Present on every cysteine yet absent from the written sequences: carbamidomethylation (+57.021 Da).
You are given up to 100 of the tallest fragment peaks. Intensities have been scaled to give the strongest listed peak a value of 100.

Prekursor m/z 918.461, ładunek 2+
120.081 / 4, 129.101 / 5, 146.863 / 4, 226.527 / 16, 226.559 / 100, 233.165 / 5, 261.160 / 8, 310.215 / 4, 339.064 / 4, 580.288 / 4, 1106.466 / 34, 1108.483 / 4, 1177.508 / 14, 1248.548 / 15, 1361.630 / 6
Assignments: 120.08 F immonium, 233.17 a(2), 261.16 b(2), 580.29 y(4), 1106.47 y(9), 1177.51 y(10), 1248.55 y(11), 1361.63 y(12)
Possible peptides:
- FLLTIAAPCGPDNYQR: fairly confident, 90%
Modified residues: only the fixed ones
Formula: C82H126N22O24S
Calculated mass: 1834.9036 Da
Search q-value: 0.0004
From protein: chitinase (FOMPIDRAFT_158274, S8FH43)
Observed mass: 1834.907 Da
Stretches of unproven order: F1-L2, L3-T4, P8-D12, N13-R16

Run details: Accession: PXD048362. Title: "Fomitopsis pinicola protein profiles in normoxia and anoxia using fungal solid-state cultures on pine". The sample is from Fomitopsis pinicola. Proteins were proteolysed with trypsin. Data were collected on Orbitrap Exploris 480.